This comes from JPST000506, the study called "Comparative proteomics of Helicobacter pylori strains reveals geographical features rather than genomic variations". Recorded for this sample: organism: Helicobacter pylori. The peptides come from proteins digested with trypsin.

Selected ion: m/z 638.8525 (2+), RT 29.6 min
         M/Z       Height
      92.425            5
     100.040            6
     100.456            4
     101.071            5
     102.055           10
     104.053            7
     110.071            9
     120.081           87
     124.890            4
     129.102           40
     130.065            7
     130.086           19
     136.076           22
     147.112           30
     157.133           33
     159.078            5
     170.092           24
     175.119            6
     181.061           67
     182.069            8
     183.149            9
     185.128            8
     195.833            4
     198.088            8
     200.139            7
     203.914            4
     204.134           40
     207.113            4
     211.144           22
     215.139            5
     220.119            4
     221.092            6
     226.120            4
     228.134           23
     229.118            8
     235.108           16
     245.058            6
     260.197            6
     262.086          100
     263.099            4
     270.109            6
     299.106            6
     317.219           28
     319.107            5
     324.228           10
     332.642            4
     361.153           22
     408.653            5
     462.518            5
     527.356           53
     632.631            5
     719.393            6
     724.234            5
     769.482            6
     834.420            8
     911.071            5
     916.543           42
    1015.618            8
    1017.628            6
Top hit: NM[Oxidation]VFELPIIGK
Match confidence: 0.99
Elemental formula: C59H97N13O16S
Calculated mass: 1275.6897 Da
Mass error: +0.6 ppm
Share of listed intensity explained: 59%
Cleavages seen: 7 of 10
Order not fixed by the main ion series: N1-M2, E5-L6, P7-I8
Fragment matches: 102.055 -> immonium E, 104.053 -> immonium M, 120.081 -> immonium F, 129.102 -> y1-H2O, 130.086 -> y1-NH3, 147.112 -> y1, 183.149 -> LP-CO internal, 198.088 -> b2-CH4SO, 204.134 -> y2, 211.144 -> LP internal, 245.058 -> b2-NH3, 262.086 -> b2, 317.219 -> y3, 324.228 -> LPI internal, 361.153 -> b3, 527.356 -> y5, 769.482 -> y7, 916.543 -> y8, 1015.618 -> y9